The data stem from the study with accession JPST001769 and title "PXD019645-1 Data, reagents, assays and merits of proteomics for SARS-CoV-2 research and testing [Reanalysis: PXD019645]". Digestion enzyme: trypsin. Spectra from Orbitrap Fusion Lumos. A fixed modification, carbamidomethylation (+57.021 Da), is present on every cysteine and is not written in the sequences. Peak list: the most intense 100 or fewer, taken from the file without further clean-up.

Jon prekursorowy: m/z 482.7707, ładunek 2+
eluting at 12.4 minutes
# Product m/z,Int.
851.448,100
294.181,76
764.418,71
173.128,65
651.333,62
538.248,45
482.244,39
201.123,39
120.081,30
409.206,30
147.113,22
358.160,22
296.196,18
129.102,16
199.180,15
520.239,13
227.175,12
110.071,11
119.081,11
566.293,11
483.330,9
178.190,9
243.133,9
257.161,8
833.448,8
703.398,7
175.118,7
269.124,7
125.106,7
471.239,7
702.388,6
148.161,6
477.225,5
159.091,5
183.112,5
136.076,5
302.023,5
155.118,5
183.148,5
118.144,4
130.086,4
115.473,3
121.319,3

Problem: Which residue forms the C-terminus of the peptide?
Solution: The residue is lysine (K).

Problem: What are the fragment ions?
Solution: 147.113: y1 +K; 294.181: y2 +F; 409.206: y3 +D; 538.248: y4 +E; 651.333: y5 +L; 764.418: y6 +L; 851.448: y7 +S; 201.123: b2 +LS; 129.102: y1-18; 130.086: y1-17; 520.239: y4-18; 183.112: b2-18; 296.196: b3-18; 173.128: a2; 199.180: internal LL-28; 227.175: internal LL; 243.133: internal LE; 358.160: internal LED; 120.081: imm. F

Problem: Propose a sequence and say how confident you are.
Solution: LSLLEDFK (very high)

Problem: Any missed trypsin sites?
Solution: There are none.